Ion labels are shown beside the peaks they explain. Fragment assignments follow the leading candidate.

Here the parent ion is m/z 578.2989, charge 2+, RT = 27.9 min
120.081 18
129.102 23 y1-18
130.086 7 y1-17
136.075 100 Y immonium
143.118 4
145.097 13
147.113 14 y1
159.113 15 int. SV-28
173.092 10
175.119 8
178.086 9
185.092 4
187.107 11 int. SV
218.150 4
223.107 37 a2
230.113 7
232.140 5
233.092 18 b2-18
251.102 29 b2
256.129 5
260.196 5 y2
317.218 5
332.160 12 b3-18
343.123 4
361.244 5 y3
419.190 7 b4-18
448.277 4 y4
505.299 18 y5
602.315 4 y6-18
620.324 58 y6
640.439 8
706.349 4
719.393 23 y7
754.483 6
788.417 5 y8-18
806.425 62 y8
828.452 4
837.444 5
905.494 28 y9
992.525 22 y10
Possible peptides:
1. YSVSVN(+0.98)GSTLK	99%
PTMs: deamidation on N6
Molecular formula: C50H82N12O19
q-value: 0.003
Precursor neutral mass: 1154.583 Da

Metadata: Digestion was done with trypsin. Instrument used: Q Exactive HF. Fragmentation used: HCD.